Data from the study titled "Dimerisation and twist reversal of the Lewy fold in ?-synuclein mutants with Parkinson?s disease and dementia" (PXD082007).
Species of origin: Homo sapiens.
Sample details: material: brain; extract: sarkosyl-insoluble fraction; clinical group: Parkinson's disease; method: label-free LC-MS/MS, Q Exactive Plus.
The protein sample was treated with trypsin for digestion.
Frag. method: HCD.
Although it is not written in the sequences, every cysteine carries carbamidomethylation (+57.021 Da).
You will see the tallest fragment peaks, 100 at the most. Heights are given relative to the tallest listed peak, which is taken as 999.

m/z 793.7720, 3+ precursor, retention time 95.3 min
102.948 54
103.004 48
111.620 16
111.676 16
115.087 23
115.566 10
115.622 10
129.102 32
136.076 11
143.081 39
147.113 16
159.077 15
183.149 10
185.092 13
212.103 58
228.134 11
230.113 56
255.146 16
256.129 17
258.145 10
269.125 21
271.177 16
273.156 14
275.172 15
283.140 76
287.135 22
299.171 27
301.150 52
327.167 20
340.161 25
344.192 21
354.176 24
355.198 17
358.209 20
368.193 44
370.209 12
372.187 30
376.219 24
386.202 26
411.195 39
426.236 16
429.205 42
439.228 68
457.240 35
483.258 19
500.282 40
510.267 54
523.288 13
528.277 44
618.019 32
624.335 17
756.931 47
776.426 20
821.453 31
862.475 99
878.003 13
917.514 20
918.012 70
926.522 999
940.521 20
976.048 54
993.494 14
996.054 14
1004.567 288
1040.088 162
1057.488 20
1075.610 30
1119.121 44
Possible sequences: {"AASAAGVPLEASGEQVRLQRQIK": "90%"}
Formula: C101H175N33O33
Calculated monoisotopic mass: 2378.3030 Da
Precursor mass error: -3.7 ppm
Explained intensity: 75%
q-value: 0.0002
Organism: Homo sapiens
Order taken from the database: A11-I22
Interpreted peaks: 115.09: a2, 129.10: y1-H2O, 143.08: b2, 147.11: y1, 159.08: internal-AS, 212.10: b3-H2O, 228.13: internal-QV, 230.11: b3, 273.16: a4, 283.14: b4-H2O, 287.14: internal-SAAG, 299.17: internal-AAGV, 301.15: b4, 344.19: a5, 354.18: b5-H2O, 372.19: b5, 411.20: b6-H2O, 429.21: b6, 500.28: a7, 510.27: b7-H2O, 528.28: b7, 756.93: y13(2+), 821.45: y14(2+), 878.00: y15(2+), 917.51: y16-H2O(2+), 918.01: y16-NH3(2+), 926.52: y16(2+), 976.05: y17(2+), 996.05: y18-NH3(2+), 1004.57: y18(2+), 1040.09: y19(2+), 1075.61: y20(2+), 1119.12: y21(2+)